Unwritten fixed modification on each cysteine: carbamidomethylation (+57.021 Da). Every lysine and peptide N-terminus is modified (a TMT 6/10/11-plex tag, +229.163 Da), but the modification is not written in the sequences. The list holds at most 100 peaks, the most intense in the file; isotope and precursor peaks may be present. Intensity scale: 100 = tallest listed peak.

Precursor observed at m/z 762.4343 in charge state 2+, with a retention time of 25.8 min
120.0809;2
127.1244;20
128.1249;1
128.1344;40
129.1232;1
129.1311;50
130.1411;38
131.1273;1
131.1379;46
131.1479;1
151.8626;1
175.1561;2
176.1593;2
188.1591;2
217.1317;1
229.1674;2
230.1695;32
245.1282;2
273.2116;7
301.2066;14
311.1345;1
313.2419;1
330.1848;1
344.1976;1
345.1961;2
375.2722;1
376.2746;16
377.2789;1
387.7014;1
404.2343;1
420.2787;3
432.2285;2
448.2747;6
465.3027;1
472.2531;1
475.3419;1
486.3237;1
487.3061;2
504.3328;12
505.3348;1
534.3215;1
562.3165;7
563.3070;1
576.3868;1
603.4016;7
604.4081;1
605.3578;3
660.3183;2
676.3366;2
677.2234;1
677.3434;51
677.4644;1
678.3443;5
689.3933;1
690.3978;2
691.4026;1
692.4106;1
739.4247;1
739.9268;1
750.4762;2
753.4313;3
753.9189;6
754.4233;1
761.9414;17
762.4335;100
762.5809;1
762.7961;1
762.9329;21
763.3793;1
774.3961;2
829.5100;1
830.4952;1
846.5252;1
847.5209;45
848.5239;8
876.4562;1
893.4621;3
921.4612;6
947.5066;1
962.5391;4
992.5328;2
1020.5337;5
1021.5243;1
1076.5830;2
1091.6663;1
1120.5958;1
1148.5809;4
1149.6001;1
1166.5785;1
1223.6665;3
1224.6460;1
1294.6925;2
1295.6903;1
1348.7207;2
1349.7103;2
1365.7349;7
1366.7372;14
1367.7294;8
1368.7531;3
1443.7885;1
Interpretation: AFNDPFVQK
Match probability: 99%
Runners-up: n/a
Mods: only the fixed ones
Calculated monoisotopic mass: 1522.8550 Da
Precursor mass error: -0.6 ppm
Matched intensity: 84%
Species: Gallus gallus
Observed mass: 1522.854 Da
Fragment annotation: 120.0809 = imm(F); 127.1244 = tag reporter; 128.1249 = tag reporter; 128.1344 = tag reporter; 129.1311 = tag reporter; 130.1411 = tag reporter; 131.1379 = tag reporter; 131.1479 = tag reporter; 217.1317 = int PF-CO; 230.1695 = intact tag; 245.1282 = int PF; 273.2116 = a1; 301.2066 = b1; 344.1976 = int PFV; 376.2746 = y1; 377.2789 = y1 M+1; 420.2787 = a2; 448.2747 = b2; 472.2531 = int PFVQ; 486.3237 = y2-H2O; 487.3061 = y2-NH3; 504.3328 = y2; 505.3348 = y2 M+1; 534.3215 = a3; 562.3165 = b3; 603.4016 = y3; 604.4081 = y3 M+1; 660.3183 = b4-NH3; 677.3434 = b4; 678.3443 = b4 M+1; 750.4762 = y4; 753.4313 = precursor-H2O²⁺; 753.9189 = precursor-NH3²⁺; 754.4233 = precursor-NH3²⁺ M+1; 762.4335 = precursor²⁺; 762.9329 = precursor²⁺ M+1; 774.3961 = b5; 830.4952 = y5-NH3; 847.5209 = y5; 848.5239 = y5 M+1; 921.4612 = b6; 962.5391 = y6; 992.5328 = a7; 1020.5337 = b7; 1076.5830 = y7; 1120.5958 = a8; 1148.5809 = b8; 1223.6665 = y8

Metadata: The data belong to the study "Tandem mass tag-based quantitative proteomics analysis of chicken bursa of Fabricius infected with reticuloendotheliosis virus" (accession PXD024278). Taxon: Gallus gallus. Recorded for this sample: strain: specific-pathogen-free chicken; material: bursa of Fabricius; fraction: 5. For digestion, trypsin was used. Precursors were fragmented using HCD; instrument: Q Exactive Plus.